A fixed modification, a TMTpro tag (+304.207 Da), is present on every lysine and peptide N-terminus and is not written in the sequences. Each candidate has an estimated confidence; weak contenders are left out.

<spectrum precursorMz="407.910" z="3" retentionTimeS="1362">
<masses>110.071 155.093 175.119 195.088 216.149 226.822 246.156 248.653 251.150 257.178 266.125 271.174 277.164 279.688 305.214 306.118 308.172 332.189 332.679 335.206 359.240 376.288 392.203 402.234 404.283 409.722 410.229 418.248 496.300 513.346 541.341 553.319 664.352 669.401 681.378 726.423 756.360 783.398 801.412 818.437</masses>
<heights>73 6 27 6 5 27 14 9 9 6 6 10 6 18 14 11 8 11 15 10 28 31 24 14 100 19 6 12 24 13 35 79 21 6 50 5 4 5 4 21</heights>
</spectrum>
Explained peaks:
110.071,imm(H)
175.119,y1
195.088,internal-GH
246.156,y2
248.653,y4^2
251.150,internal-HL
266.125,internal-HQ
271.174,b2^2
277.164,y5^2
305.214,whole tag
308.172,internal-GHL
332.679,y6-NH3^2
335.206,b3^2
359.240,y3
376.288,a1
402.234,precursor-NH3^3
404.283,b1
409.722,y7^2
496.300,y4
513.346,a2
541.341,b2
553.319,y5
664.352,y6-NH3
669.401,b3
681.378,y6
726.423,b4
801.412,y7-NH3
818.437,y7
ID: VHQGHLAR
Assignment confidence: confident, 99%
Mods: only the fixed ones
Elemental formula: C47[13C]7H89N17[15N]2O13
Theoretical neutral mass: 1220.7063 Da
Observed mass: 1220.708 Da

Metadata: Digest: trypsin. Note that the instrument was Orbitrap Fusion Lumos.